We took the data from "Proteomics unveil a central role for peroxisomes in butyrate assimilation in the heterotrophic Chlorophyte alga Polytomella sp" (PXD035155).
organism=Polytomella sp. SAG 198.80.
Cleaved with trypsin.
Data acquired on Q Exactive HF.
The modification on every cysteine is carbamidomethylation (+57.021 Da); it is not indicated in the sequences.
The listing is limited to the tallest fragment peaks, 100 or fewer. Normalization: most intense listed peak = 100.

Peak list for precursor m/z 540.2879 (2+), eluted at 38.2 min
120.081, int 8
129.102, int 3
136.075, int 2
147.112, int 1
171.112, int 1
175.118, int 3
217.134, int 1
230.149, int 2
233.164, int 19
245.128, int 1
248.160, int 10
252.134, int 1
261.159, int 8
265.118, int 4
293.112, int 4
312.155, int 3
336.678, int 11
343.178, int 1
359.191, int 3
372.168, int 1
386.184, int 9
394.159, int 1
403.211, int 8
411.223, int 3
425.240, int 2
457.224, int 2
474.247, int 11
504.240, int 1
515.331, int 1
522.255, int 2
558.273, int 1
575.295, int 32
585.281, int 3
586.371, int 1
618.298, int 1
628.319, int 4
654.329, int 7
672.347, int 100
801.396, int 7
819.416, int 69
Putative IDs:
1) FIFPTAPMR (confidence 99%)
Modified residues: none
Calculated monoisotopic mass: 1078.5634 Da
Bonds covered: 6 of 8
Protein match: Phospholipase/carboxylesterase/thioesterase domain-containing protein (PPAR00522_LOCUS14008, A0A7S0V353)
Residues the ladder does not order: F1-I2, P7-M8
Identified fragments: 120.081 immonium F, 175.118 y1, 217.134 internal-FP-CO, 233.164 a2, 245.128 internal-FP, 261.159 b2, 336.678 y6^2, 386.184 y3-NH3, 403.211 y3, 457.224 y4-NH3, 474.247 y4, 558.273 y5-NH3, 575.295 y5, 672.347 y6, 819.416 y7